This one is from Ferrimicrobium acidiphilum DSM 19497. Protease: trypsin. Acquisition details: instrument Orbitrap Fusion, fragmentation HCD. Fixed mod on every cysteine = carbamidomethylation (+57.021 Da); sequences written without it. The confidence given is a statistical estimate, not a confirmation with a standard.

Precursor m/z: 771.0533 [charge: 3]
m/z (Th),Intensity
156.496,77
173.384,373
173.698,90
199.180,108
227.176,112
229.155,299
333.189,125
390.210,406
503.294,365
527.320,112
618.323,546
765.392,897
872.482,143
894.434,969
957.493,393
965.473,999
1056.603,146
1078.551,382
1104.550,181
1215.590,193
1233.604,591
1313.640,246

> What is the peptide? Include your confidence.
LIAGATSLDDFELAEFDIGSAR
Confidence: 0.99

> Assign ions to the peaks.
199.18 = a2 | 227.18 = b2 | 333.19 = y3 | 390.21 = y4 | 503.29 = y5 | 527.32 = b6 | 618.32 = y6 | 765.39 = y7 | 894.43 = y8 | 957.49 = b10 | 965.47 = y9 | 1078.55 = y10 | 1104.55 = b11 | 1215.59 = b12-H2O | 1233.60 = b12

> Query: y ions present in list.
y3, y4, y5, y6, y7, y8, y9 and y10.

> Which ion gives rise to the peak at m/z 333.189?
The identity of the m/z 333.189 peak is y3: the last 3 residues (SAR), charge 1+.

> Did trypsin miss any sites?
None present.

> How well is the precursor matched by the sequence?
Error 0.0 ppm vs. calculated m/z 771.0533.